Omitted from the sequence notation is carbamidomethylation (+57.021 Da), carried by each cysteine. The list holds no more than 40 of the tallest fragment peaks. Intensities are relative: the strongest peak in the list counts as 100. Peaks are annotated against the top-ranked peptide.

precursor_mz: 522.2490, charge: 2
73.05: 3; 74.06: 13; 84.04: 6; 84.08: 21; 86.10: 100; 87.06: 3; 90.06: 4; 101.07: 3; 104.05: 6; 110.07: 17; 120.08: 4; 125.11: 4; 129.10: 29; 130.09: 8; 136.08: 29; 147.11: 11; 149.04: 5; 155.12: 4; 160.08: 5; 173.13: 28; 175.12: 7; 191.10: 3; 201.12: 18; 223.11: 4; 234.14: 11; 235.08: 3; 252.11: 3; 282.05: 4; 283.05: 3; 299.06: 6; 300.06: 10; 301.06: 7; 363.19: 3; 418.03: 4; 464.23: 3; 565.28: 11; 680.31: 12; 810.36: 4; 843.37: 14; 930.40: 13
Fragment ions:
ion	m/z
immonium L/I	86.10
immonium Y	136.08
y_1-H2O	129.10
a_2	173.13
immonium K-NH3	84.08
b_2	201.12
y_7	843.37
immonium T	74.06
y_8	930.40
y_6	680.31
y_2	234.14
y_1	147.11
y_5	565.28
y_1-NH3	130.09
immonium E-H2O	84.04
y_4	464.23
y_3	363.19
First choice: LSYDTTESK
Certainty: 99%
Mods: none
Molecular formula: C44H70N10O19
Theoretical neutral mass: 1042.4819 Da
Explained intensity: 74%
Protein match: U1 small nuclear ribonucleoprotein 70 kDa (TRIADDRAFT_51837, B3RL10)
Measured neutral mass: 1042.483 Da
Stretches of unproven order: none

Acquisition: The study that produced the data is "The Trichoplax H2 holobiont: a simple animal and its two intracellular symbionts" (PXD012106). Sample species: Trichoplax sp. H2. Conditions of this sample: material: whole animals. Cleaved with trypsin. Which instrument and fragmentation? Q Exactive and HCD.